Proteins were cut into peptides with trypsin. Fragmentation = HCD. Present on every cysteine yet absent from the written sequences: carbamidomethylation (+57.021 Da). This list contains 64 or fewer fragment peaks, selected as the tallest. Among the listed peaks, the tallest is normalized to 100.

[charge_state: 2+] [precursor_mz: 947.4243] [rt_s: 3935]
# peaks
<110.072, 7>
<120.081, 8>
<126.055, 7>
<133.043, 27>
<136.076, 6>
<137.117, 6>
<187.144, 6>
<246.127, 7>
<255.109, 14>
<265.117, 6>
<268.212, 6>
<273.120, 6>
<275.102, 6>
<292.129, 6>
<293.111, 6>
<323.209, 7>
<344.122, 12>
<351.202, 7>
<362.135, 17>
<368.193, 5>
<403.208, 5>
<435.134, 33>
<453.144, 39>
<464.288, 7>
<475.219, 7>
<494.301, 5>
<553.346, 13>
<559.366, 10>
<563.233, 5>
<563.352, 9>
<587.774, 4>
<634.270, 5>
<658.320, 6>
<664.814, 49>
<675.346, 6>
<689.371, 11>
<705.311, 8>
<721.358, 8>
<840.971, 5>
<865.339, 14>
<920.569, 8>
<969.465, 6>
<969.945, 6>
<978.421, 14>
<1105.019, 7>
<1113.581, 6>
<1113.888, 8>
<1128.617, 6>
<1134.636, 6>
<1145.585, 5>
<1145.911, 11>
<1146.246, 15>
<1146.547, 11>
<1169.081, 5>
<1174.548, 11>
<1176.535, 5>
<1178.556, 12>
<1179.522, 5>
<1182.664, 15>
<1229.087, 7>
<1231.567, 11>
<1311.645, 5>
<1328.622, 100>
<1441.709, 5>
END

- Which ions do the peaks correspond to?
  403.208  y5
563.233  y6
634.270  y7
705.311  y8
865.339  y9
978.421  y10
1174.548  y12
587.774  y12 2+
1231.567  y13
1328.622  y14
664.814  y14 2+
1441.709  y15
721.358  y15 2+
293.111  b2
453.144  b3
275.102  b2-H2O
435.134  b3-H2O
265.117  a2
351.202  internal-PGPV
464.288  internal-PGPVL
133.043  Imm-C(cam)
136.076  Imm-Y

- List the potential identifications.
  1. EYCLPGPVLCAACGGGGR, near certain, 99%

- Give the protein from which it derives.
  Fanconi anemia core complex-associated protein 100 (FAAP100, Q0VG06), residues 340 to 357.

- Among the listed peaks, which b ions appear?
  b2 and b3.

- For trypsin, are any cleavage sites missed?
  No, none.